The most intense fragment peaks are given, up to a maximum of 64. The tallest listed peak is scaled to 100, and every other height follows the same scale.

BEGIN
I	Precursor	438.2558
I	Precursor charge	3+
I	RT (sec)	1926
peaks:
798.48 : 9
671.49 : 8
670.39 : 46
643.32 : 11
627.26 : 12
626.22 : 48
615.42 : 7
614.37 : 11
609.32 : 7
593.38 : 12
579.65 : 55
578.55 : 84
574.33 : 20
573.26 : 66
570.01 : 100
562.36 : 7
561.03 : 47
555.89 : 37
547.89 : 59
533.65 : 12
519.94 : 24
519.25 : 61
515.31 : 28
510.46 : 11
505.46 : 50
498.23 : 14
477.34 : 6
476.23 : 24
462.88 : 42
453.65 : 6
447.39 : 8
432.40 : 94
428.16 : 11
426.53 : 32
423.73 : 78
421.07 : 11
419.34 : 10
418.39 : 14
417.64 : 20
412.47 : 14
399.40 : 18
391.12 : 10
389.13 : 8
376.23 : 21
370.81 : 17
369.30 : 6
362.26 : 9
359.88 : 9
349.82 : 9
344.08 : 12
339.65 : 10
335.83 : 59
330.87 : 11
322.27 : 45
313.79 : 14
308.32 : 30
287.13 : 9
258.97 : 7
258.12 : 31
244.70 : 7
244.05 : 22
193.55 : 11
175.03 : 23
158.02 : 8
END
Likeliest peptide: [TMT6plex]-REQPPSLTR
Est. probability: 99%
Runners-up: nothing close
Molecular formula: C53[13C]4H98N17[15N]O17 | Precursor mass error: -0.5 ppm | Explained intensity: 46% | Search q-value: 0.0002 | Source protein: Coagulation factor XII (F12, P00748) | Residues: 345-353 | Taxon: Homo sapiens | Observed mass: 1311.746 Da
Labelled peaks: 570.01 is b8²⁺ | 432.40 is p-H2O³⁺ | 573.26 is y5 | 519.25 is b7²⁺ | 335.83 is y6²⁺ | 670.39 is y6 | 322.27 is b3²⁺ | 462.88 is b6²⁺ | 258.12 is b2²⁺ or y2-H2O | 515.31 is b2 | 476.23 is y4 | 175.03 is y1 | 574.33 is y5 13C | 370.81 is b4²⁺ | 498.23 is b2-NH3 | 193.55 is b1²⁺ | 643.32 is b3 | 798.48 is y7 | 287.13 is y5²⁺ | 158.02 is y1-NH3 | 671.49 is y6 13C | 389.13 is y3 | 477.34 is y4 13C | 453.65 is b6-H2O²⁺

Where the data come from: Biological source: Homo sapiens. Proteins were subjected to digestion with trypsin. Fragmentation: CID; instrument: Orbitrap Fusion Lumos. Fragments were measured at unit resolution, so match them within 0.5 m/z.